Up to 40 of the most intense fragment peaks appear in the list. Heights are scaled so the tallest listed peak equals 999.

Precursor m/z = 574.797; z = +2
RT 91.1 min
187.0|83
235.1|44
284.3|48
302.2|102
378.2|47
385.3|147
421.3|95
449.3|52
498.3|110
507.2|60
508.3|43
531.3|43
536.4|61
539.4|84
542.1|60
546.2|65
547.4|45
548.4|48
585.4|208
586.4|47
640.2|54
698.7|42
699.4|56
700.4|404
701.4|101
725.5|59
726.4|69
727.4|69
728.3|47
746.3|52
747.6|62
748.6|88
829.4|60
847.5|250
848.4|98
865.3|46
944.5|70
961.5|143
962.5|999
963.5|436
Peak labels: [(284.3, "y2"), (385.3, "y3"), (498.3, "y4"), (585.4, "y5"), (700.4, "y6"), (847.5, "y7"), (962.5, "y8"), (531.3, "y9++"), (187.0, "b2"), (302.2, "b3"), (449.3, "b4"), (865.3, "b8"), (829.4, "y7-H2O"), (944.5, "y8-H2O"), (546.2, "b5-H2O"), (746.3, "b7-H2O"), (421.3, "a4"), (586.4, "y5 M+1"), (701.4, "y6 M+1"), (848.4, "y7 M+1"), (963.5, "y8 M+1")]
Proposed peptides:
  SVDFDSLTVR(+10) 0.99
Mods: a heavy SILAC label on R10; Formula: C43[13C]6H79N9[15N]4O18; Share of listed intensity explained: 75%; Protein match: CD2-associated protein (CD2AP, Q9Y5K6); Organism: Homo sapiens; Order not fixed by the main ion series: V9-R10

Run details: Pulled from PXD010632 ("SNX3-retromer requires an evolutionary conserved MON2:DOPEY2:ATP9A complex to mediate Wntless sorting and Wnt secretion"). The analysed material came from Homo sapiens. Sample details: strain: RPE-1; material: cell lysate; extract: GFP nanotrap immunoprecipitation; silac channels: GFP (light), GFP-SNX3 (medium), GFP-SNX12 (heavy). The digest was prepared with trypsin. The fragmentation method was CID, and the measurements were made on LTQ Orbitrap Velos. Fragments were measured at unit resolution, so match them within 0.5 m/z.